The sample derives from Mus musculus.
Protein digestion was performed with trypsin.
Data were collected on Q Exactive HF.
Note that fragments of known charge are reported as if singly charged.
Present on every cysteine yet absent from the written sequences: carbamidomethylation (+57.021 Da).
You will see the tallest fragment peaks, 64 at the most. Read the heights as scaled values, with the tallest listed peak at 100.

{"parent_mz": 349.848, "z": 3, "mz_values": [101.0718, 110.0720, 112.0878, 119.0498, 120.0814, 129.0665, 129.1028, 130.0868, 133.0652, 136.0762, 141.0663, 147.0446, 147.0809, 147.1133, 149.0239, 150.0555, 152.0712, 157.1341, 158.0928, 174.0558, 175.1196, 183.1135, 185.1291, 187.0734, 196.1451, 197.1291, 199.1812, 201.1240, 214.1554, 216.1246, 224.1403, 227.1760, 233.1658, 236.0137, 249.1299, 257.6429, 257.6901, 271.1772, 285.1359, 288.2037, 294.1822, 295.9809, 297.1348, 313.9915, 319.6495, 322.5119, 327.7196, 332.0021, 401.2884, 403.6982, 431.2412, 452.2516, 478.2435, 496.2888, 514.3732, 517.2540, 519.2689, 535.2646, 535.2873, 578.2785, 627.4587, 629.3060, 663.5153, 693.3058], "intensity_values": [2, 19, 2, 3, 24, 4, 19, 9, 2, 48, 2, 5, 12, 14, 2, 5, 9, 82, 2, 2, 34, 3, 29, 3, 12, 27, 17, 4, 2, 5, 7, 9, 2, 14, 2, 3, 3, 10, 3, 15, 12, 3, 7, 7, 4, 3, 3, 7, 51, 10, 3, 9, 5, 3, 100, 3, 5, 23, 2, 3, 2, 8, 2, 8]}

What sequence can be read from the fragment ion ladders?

Precursor record: m/z 349.848 | charge 3+ | neutral mass 1046.522 Da.

We read the y series from the C-terminus, starting from water plus a proton (19.018):
y1 147.1133: +128.0955 = K
y2 294.1822: +147.0689 = F
y3 431.2412: +137.0590 = H
y4 578.2785: +147.0373 = M(+15.99)
y5 693.3058: +115.0273 = D
End of the y ladder to MH+: 354.22 = a gap, not read here

So far the sequence reads [354.22]DM[Oxidation]HFK, with masses in place of the unread parts.

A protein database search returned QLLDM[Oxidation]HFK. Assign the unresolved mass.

The gap of 354.22 is QLL, calculated 354.227.
The whole peptide comes to 1046.522 Da, against 1046.522 measured.

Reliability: secure
Fragment assignments:
mz,ion
147.11,y1
294.18,y2
431.24,y3
216.12,y3^2
578.28,y4
693.31,y5
403.70,y6^2
129.10,y1-18
130.09,y1-17
629.31,y5-64
224.14,b2-18
452.25,b4-18
101.07,a1
214.16,a2
110.07,Imm-H
120.08,Imm-F